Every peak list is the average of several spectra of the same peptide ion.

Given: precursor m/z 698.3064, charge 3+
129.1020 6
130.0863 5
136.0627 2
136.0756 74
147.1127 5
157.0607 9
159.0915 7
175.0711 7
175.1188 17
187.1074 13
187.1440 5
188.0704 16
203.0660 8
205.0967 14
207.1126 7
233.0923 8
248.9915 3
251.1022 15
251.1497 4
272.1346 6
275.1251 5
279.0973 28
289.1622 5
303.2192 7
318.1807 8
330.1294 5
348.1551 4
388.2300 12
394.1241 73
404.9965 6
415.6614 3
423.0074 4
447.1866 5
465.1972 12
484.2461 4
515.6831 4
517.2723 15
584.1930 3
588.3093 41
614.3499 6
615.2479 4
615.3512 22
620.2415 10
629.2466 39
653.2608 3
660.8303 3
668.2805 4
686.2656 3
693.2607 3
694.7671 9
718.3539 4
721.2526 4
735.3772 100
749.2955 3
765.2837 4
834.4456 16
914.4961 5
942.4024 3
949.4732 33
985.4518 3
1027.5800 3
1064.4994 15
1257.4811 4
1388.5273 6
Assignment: TMQEAPKY(+79.97)DDVFAEVNR [very likely] / T(+79.97)MQEAPKYDDVFAEVNR [long shot]
Matched intensity: 46% | From protein: Dihydropteroate synthase (folP, P0AC13) | Taxon: Escherichia coli | Residues whose order the peaks leave open: T1-M2, Q3-Y8
Peak annotations (best match): 136.0756 [imm. Y], 175.1188 [y1], 233.0923 [b2], 272.1346 [y2-NH3], 289.1622 [y2], 318.1807 [int. VFA], 330.1294 [int. DDV], 348.1551 [int. FAE], 388.2300 [y3], 517.2723 [y4], 588.3093 [y5], 718.3539 [y6-NH3], 735.3772 [y6], 834.4456 [y7], 949.4732 [y8], 1064.4994 [y9]

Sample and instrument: organism=Escherichia coli. Fragmentation was done with HCD.